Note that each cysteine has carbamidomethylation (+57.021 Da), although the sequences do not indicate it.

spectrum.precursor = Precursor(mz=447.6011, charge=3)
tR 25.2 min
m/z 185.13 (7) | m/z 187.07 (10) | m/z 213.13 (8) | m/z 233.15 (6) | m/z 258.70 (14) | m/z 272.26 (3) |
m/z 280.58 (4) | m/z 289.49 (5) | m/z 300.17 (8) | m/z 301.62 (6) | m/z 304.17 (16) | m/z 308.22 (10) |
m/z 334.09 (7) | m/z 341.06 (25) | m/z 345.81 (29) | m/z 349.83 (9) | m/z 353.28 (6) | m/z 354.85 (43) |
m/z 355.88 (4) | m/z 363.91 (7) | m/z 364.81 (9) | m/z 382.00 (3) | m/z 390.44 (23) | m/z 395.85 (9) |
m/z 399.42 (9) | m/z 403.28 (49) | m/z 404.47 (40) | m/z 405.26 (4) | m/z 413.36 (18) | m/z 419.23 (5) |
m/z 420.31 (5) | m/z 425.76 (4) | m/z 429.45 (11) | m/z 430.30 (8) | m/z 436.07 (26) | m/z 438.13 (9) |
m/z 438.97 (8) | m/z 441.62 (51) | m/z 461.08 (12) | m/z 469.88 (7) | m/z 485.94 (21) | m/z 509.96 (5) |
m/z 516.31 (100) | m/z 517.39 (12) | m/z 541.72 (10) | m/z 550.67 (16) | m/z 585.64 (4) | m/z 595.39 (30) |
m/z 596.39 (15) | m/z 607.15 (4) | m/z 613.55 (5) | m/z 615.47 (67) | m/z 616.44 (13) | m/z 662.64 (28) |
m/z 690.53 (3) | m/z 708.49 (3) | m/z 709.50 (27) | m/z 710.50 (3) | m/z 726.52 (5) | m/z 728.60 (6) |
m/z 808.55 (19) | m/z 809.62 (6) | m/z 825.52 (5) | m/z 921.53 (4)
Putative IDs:
- QLENKIVIVER, 0.99
Chemical formula: C59H105N17O18
Monoisotopic mass: 1339.7823 Da
Mass error: -0.7 ppm
Intensity explained: 56%
Backbone bonds with an ion: 8 of 10
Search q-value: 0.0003
Protein match: Sulfur carrier protein ThiS (thiS, O31617)
Observed mass: 1339.781 Da
Termini: one end was not made by the enzyme
Order taken from the database: N4-K5, E10-R11
Peak assignments: {"258.70": "y4 2+", "304.17": "y2", "308.22": "y5 2+", "353.28": "b3-H2O", "354.85": "b6-H2O 2+", "363.91": "b6 2+", "364.81": "y6 2+", "403.28": "y3", "413.36": "b7 2+", "441.62": "precursor-H2O 3+", "469.88": "b8 2+", "485.94": "y8 2+", "516.31": "y4", "517.39": "y4 iso1", "550.67": "y9 2+", "595.39": "b5-H2O", "596.39": "b5-H2O iso1", "607.15": "y10 2+", "613.55": "b5", "615.47": "y5", "616.44": "y5 iso1", "708.49": "b6-H2O", "726.52": "b6", "728.60": "y6", "825.52": "b7"}

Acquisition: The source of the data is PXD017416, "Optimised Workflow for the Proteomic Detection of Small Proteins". Derived from Bacillus subtilis subsp. subtilis str. 168. The sample: strain: 168 trp+; material: cells (intracellular proteins); extract: Arg-C digest; method: LTQ Orbitrap Elite, CID. The data were collected using CID fragmentation. Fragments were measured at unit resolution, so match them within 0.5 m/z.